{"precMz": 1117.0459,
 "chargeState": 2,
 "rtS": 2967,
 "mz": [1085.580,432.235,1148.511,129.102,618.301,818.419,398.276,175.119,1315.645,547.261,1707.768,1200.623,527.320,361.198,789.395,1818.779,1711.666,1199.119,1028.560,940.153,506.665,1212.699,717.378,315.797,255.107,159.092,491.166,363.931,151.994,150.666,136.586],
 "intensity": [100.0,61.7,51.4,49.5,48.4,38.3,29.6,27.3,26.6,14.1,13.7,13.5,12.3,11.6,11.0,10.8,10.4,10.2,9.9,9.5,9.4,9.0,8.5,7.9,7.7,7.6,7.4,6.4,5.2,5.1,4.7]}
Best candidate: GVKIEFDEDDGPITVADAWR (very strong)
Modifications: none; Error: +3.3 ppm; Cleavages seen: 13 of 19; Source protein: E3 ubiquitin-protein ligase RNF19B (RNF19B, Q6ZMZ0); Location: 455-474; Neutral mass: 2232.077 Da; Residues whose order the peaks leave open: G1-I4, F6-E8, P12-I13
Peak annotations: 1085.580 = y10, 432.235 = y3, 1148.511 = b10, 129.102 = a2, 618.301 = y5, 818.419 = y7, 398.276 = b4, 175.119 = y1, 1315.645 = y12, 547.261 = y4, 1200.623 = y11, 527.320 = b5, 361.198 = y2, 1818.779 = y16-NH3, 1028.560 = y9, 717.378 = y6, 159.092 = immonium W

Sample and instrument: Species sampled: Homo sapiens. Enzyme: trypsin. Method used for fragmentation: HCD.